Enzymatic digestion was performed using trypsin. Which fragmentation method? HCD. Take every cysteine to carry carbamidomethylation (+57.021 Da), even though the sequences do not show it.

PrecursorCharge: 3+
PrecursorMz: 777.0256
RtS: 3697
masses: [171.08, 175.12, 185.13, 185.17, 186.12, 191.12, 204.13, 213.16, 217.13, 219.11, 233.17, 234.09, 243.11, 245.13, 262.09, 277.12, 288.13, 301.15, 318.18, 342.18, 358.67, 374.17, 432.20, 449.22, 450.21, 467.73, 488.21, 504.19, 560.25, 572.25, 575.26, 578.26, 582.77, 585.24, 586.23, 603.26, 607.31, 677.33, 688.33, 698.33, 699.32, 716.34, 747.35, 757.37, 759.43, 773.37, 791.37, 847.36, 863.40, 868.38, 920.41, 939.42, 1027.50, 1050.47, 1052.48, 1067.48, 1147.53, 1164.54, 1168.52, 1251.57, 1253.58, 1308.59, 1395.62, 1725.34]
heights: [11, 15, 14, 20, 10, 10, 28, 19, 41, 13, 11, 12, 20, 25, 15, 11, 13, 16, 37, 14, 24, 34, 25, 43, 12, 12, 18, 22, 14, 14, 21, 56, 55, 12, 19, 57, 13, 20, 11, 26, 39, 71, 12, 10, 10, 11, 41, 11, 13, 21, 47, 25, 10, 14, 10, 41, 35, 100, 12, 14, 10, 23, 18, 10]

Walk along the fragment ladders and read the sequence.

Precursor m/z = 777.0256, charge = 3+, neutral mass = 2328.055 Da.

y series | from C-terminus | start H2O + H+ (19.018):
y2 204.13: +185.11 = a gap consistent with G + K
y3 318.18: +114.05 = N
y4 449.22: +131.04 = M
y5 578.26: +129.04 = E
y6 677.33: +99.07 = V
y7 791.37: +114.04 = N
y8 920.41: +129.04 = E
y9 1067.48: +147.07 = F
y10 1164.54: +97.06 = P
y11 1251.57: +87.03 = S
y12 1308.59: +57.02 = G
y13 1395.62: +87.03 = S
Between the last y ion and the whole peptide (MH+): 933.44 = a stretch of undetermined residues

b fragments, read from the N-terminus, starting with one proton (1.007):
b2 262.09: +261.08 = a gap consistent with C(+57.02) + T, or M(+15.99) + N
b ion 504.19: +242.10 = a gap consistent with N + Q
b ion 603.26: +99.07 = V
b ion 716.34: +113.08 = L/I
b ion 863.40: +147.06 = F

Given the precursor mass, the b ion at 863.40 and the y ion at 1395.62 break bonds that are 71.05 apart: A

Combined: <gap 261.08><gap 242.10>VLFASGSPFENVEMN<gap 185.11>. These steps give only the mass of each gap. Mass does not tell L from I, so L stands for either.

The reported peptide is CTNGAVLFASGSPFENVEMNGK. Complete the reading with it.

- C(+57.02)T: calculated 261.078, observed 261.08
- NGA: calculated 242.102, observed 242.10
- GK: calculated 185.116, observed 185.11
Peptide mass: 2328.051 Da (calculated).

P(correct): 99%
Fragment matches: internal VL-CO 185.17 | y2-H2O 186.12 | internal FA-CO 191.12 | y2 204.13 | internal VL 213.16 | internal PF-CO 217.13 | internal FA 219.11 | a2 234.09 | internal NGA 243.11 | internal PF 245.13 | b2 262.09 | internal FE 277.12 | y3-NH3 301.15 | y3 318.18 | internal NGAV 342.18 | internal PFE 374.17 | y4 449.22 | internal PFEN 488.21 | b5 504.19 | y5-H2O 560.25 | a6 575.26 | y5 578.26 | y10^2 582.77 | b6-H2O 585.24 | b6-NH3 586.23 | b6 603.26 | y6 677.33 | b7-H2O 698.33 | b7-NH3 699.32 | b7 716.34 | y7 791.37 | b8 863.40 | y8 920.41 | y9-NH3 1050.47 | y9 1067.48 | b12-H2O 1147.53 | y10 1164.54 | y11 1251.57 | y12 1308.59 | y13 1395.62